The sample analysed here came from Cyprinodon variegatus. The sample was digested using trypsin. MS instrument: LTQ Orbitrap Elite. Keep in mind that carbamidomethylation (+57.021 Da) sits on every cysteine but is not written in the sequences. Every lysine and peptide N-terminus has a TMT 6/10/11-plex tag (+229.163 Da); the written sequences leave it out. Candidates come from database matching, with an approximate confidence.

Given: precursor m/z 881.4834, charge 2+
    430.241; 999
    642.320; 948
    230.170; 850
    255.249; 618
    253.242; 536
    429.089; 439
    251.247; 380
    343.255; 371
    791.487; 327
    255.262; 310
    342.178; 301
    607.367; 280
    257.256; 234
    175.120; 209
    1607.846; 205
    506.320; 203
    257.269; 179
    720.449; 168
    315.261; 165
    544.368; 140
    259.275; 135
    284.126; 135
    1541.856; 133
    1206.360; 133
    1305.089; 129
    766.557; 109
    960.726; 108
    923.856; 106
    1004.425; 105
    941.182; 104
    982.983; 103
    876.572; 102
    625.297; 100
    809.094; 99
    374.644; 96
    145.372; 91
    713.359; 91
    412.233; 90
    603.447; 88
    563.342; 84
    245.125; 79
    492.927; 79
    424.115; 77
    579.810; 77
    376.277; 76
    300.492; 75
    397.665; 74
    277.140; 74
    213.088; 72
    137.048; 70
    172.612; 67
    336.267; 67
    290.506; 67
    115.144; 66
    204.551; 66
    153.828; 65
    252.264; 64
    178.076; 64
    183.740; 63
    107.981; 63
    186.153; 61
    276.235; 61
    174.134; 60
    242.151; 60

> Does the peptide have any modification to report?
No, none to report.

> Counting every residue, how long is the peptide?
14 amino acid residues.

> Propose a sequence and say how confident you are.
LYTLALTDPDAPSR - very high, 99%

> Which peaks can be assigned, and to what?
y1 175.120 | whole tag 230.170 | y2-NH3 245.125 | PDA internal 284.126 | a1 315.261 | y3-NH3 342.178 | b1 343.255 | y4-H2O 412.233 | y4 430.241 | b2 506.320 | b3 607.367 | y6-NH3 625.297 | y6 642.320 | b4 720.449 | b5 791.487

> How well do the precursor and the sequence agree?
The m/z calculates to 881.4829, so the error is +0.6 ppm.

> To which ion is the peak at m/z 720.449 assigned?
m/z 720.449 represents b4, namely the first 4 residues (LYTL), charge 1+.